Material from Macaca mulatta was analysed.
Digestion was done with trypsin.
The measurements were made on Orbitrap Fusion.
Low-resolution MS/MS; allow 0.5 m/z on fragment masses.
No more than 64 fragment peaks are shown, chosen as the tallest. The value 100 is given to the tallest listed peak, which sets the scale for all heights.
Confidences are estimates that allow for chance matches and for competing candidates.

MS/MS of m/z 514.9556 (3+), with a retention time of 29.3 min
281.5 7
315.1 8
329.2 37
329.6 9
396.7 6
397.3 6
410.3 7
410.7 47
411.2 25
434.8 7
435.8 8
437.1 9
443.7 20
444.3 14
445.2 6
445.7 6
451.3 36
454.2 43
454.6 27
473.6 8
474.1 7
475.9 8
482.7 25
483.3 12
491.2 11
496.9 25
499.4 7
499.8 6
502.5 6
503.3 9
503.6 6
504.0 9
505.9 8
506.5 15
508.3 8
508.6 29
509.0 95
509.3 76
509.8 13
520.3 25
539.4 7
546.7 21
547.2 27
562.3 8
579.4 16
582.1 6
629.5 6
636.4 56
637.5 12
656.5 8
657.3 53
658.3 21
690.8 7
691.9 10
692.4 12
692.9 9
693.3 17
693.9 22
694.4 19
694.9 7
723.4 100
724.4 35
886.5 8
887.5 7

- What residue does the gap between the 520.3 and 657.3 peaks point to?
  Gap of 137.0 observed, consistent with residue mass 137.1 for histidine (H).

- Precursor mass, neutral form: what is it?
  The m/z less the proton mass (1.00728), all multiplied by 3, is 1541.845 Da.

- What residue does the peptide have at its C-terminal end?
  Lysine, i.e. K.

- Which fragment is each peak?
  451.3: y1, 579.4: y2, 636.4: y3, 723.4: y4, 886.5: y5, 443.7: y5(2+), 520.3: b2, 657.3: b3, 329.2: b3(2+), 410.7: b4(2+), 454.2: b5(2+), 482.7: b6(2+), 546.7: b7(2+), 434.8: y5-H2O(2+), 503.3: b2-NH3 or y6-H2O(2+), 509.0: precursor-H2O(3+), 637.5: y3 13C, 658.3: b3 13C, 724.4: y4 13C

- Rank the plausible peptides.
  [TMTpro]-SQHYSGQK[TMTpro] 99%

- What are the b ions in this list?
  b2, b3, b4, b5, b6 and b7.

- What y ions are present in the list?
  y1, y2, y3, y4 and y5.

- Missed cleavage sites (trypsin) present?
  No, none.